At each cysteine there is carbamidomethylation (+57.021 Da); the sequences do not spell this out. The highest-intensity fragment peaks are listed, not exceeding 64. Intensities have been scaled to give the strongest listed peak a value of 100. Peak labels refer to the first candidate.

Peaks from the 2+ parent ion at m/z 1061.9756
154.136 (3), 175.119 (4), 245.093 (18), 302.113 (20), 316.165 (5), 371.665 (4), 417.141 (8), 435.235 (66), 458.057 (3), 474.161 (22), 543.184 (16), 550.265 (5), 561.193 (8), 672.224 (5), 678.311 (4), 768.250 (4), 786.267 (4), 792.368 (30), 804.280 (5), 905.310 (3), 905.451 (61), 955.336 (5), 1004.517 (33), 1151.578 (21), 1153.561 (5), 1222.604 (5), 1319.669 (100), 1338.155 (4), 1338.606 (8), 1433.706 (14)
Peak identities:
y1 +R: 175.119
y3 +PY: 435.235
y4 +D: 550.265
y5 +Q: 678.311
y6 +N: 792.368
y7 +L: 905.451
y8 +V: 1004.517
y9 +F: 1151.578
y10 +A: 1222.604
y11 +P: 1319.669
y12 +N: 1433.706
b2 +FN(-nh3): 245.093
b3 +G: 302.113
b4 +D: 417.141
b5 +G: 474.161
b6 +S: 561.193
b8 +EN: 804.280
b6-H2O: 543.184
b7-H2O: 672.224
b8-H2O: 786.267
b10-NH3: 955.336
internal PAF: 316.165
Assignment: FN(-nh3)GDGSENPAFVLNQDPYR 0.75
Precursor neutral mass: 2121.937 Da

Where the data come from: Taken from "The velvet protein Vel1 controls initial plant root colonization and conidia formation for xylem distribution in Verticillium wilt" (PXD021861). This sample is of Verticillium dahliae JR2 origin. The sample: strain: JR2; material: mycelium; medium: potato dextrose medium; time: 72 h growth; extract: GFP-Trap affinity pull-down. Proteins were subjected to digestion with trypsin. The experiment used Q Exactive HF as its mass spectrometer. Processing: isotope clusters collapsed and converted to charge 1; other peaks left as measured.